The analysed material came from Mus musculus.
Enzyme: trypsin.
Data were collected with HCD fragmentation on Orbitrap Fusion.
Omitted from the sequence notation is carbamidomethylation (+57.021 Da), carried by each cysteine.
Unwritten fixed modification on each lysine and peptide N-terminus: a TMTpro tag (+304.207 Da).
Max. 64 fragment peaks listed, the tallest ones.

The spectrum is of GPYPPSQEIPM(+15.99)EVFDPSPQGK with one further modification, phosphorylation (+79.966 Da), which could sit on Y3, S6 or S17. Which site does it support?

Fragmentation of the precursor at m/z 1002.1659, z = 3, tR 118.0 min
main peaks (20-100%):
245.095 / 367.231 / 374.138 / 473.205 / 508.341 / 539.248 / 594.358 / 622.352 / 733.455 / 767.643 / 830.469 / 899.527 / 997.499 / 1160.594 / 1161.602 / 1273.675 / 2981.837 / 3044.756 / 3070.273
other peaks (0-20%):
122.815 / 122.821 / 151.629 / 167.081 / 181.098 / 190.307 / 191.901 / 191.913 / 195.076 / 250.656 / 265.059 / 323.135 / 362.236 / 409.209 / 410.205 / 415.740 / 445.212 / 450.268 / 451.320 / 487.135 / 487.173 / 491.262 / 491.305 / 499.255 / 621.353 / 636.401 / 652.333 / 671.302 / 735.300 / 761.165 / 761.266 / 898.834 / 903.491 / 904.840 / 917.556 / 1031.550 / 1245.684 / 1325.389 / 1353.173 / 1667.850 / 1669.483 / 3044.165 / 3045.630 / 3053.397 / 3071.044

S17 fits y6 at 997.499, b8 at 1160.594 and b9 at 1273.675; the alternative, S6, fails to. b3 at 622.352, b8 at 1160.594 and b9 at 1273.675 can be matched with the modification on S17, but not with it on Y3. Modified at S17: GPYPPSQEIPM(+15.99)EVFDPS(+79.97)PQGK.

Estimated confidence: 0.99
Interpreted peaks: 622.352 [b3]; 899.527 [y6-H3PO4]; 733.455 [y4]; 1273.675 [b9]; 508.341 [y2]; 374.138 [int. PM(+15.99)E]; 1161.602 [b8 13C]; 539.248 [int. PPSQE]; 1160.594 [b8]; 594.358 [a3]; 997.499 [y6]; 367.231 [y4++]; 473.205 [int. PM(+15.99)EV]; 245.095 [int. PM(+15.99)]; 735.300 [int. PM(+15.99)EVFD]; 652.333 [int. PPSQEI]; 450.268 [y6-H3PO4++]; 499.255 [y6++]; 636.401 [y3]; 451.320 [y1]; 1031.550 [b7]; 410.205 [int. PPSQ]; 903.491 [b6]; 1245.684 [a9]; 445.212 [int. YPPS]; 362.236 [b1]; 265.059 [int. PS(+79.97)]